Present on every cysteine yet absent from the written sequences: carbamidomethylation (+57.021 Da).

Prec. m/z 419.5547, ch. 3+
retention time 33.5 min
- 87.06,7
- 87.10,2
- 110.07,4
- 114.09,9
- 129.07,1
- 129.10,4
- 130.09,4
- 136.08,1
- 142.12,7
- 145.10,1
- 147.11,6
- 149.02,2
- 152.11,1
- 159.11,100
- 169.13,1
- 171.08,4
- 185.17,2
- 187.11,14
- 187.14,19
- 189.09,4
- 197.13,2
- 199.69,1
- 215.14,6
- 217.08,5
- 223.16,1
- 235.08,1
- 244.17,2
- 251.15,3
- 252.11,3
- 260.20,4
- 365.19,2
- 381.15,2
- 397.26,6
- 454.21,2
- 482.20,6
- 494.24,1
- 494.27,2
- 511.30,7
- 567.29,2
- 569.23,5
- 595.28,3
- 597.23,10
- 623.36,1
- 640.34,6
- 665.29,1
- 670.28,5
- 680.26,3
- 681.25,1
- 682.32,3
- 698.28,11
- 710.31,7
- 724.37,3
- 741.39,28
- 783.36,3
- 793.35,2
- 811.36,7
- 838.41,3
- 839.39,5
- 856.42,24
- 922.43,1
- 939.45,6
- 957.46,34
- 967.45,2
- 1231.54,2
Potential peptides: {"SVITDTENHIK": 0.99}
Elemental formula: C53H89N15O20
Monoisotopic mass: 1255.6408 Da
Mass error: +1.1 ppm
Matched intensity: 75%
Bonds covered: 9 of 10
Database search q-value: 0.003
Protein: Iron-containing alcohol dehydrogenase (FUT82_07395, A0AAE6IT57)
Protein positions: 150-160
Precursor neutral mass: 1255.642 Da
Residues the ladder does not order: S1-V2
Fragment annotation: imm N (87.06), imm H (110.07), y1-H2O+ (129.10), y1-NH3+ (130.09), y1+ (147.11), a2+ (159.11), b2+ (187.11), internal IT-CO (187.14), internal TD-CO (189.09), internal IT-H2O (197.13), internal IT (215.14), internal TD (217.08), internal HI-CO (223.16), internal HI (251.15), internal NH (252.11), y2+ (260.20), internal NHI (365.19), internal ENH (381.15), y3+ (397.26), internal TENH (482.20), internal ENHI (494.24), y4-NH3+ (494.27), y4+ (511.30), y5+ (640.34), y6-NH3+ (724.37), y6+ (741.39), y7-H2O+ (838.41), y7-NH3+ (839.39), y7+ (856.42), y8-H2O+ (939.45), y8+ (957.46)

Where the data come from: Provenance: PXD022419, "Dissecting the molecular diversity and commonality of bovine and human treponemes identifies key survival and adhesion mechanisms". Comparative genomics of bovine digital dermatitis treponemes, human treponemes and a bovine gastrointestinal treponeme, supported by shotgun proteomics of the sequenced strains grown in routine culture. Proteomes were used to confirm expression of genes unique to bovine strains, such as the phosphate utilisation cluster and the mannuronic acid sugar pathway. Sample details: organism: Treponema phagedenis; material: cell pellet. Enzyme: trypsin. Measured on Q Exactive.